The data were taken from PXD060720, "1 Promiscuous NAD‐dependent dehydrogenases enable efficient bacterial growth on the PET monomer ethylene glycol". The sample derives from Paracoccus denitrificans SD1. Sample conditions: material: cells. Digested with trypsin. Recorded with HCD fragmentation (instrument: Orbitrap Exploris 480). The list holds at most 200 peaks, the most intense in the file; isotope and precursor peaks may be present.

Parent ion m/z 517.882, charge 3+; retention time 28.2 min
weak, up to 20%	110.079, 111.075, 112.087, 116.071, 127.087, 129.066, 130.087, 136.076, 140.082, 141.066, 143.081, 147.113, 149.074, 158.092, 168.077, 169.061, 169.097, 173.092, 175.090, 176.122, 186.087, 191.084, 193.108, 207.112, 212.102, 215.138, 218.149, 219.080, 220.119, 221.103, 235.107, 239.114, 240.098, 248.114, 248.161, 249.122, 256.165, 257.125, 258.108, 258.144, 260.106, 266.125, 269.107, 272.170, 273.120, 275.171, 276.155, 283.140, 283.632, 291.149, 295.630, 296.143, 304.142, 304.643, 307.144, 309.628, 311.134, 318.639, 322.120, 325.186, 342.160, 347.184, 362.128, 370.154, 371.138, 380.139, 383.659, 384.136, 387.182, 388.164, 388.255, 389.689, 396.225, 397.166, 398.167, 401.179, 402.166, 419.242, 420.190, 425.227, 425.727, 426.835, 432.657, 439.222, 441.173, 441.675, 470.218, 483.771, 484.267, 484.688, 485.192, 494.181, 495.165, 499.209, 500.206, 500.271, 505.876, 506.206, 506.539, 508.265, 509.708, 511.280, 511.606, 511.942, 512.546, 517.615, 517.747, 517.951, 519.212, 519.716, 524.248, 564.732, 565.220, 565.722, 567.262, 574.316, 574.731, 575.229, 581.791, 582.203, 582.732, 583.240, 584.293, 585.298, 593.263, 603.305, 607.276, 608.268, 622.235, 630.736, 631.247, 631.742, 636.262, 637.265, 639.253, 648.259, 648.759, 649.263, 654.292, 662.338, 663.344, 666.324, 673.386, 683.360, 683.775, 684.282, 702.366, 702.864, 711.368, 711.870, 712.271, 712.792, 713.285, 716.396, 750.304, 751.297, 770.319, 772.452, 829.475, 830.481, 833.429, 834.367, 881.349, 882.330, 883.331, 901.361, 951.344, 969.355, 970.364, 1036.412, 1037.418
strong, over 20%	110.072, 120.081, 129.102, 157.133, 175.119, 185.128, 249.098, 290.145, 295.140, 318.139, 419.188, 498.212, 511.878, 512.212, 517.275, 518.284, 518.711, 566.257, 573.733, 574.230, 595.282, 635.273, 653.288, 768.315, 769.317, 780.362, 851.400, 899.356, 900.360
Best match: QGAMQHMDSFEDR, 99%
Elemental formula: C62H94N20O23S2; Cleavages seen: 11 of 12; From protein: 3-hydroxy-D-aspartate aldolase (bhcC, A1B8Z1); Position in protein: 193-205; Observed mass: 1550.624 Da; Order not fixed by the main ion series: Q1-G2
Assignments: {"110.072": "Imm-H", "768.315": "y6", "899.356": "b8", "175.119": "y1", "653.288": "b6", "574.230": "y9-NH3^2", "498.212": "b5-H2O", "511.878": "prec-H2O^3", "290.145": "y2", "512.212": "prec-H2O^3+i", "120.081": "Imm-F", "419.188": "y3", "318.139": "b6-H2O^2", "573.733": "y9-H2O^2", "566.257": "y4", "900.360": "b8+i", "769.317": "y6+i", "635.273": "b6-H2O", "1036.412": "y8", "654.292": "b6+i", "574.731": "y9-NH3^2+i", "169.061": "b2-NH3", "648.259": "y10^2", "636.262": "b6-NH3", "441.173": "b8-H2O^2", "318.639": "b6-H2O^2+i", "158.092": "a2", "512.546": "prec-H2O^3+2i", "186.087": "b2", "370.154": "b4-H2O", "397.166": "int MQH", "882.330": "b8-NH3", "257.125": "b3", "567.262": "y4+i", "683.775": "y11^2", "240.098": "b3-NH3", "168.077": "b2-H2O", "1037.418": "y8+i", "648.759": "y10^2+i", "441.675": "b8-H2O^2+i", "401.179": "y3-H2O", "207.112": "int SF-CO", "260.106": "int MQ", "283.632": "y4^2", "969.355": "b9-NH3", "384.136": "int HMD", "750.304": "y6-H2O", "484.688": "b9-H2O^2", "239.114": "b3-H2O", "273.120": "y2-NH3", "420.190": "y3+i", "269.107": "int HM", "111.075": "Imm-H+i", "883.331": "b8-NH3+i", "509.708": "y8-H2O^2", "649.263": "y10^2+2i", "684.282": "y11^2+i", "901.361": "b8+2i", "129.066": "int GA", "112.087": "Imm-R-NH3", "485.192": "b9-H2O^2+i", "291.149": "y2+i", "371.138": "b4-NH3", "637.265": "b6-NH3+i", "770.319": "y6+2i", "266.125": "int QH", "176.122": "y1+i", "383.659": "b7-H2O^2", "388.164": "b4", "639.253": "y10-H2O^2", "235.107": "int SF", "402.166": "y3-NH3", "575.229": "y9-NH3^2+2i", "970.364": "b9-NH3+i", "398.167": "int MQH+i"}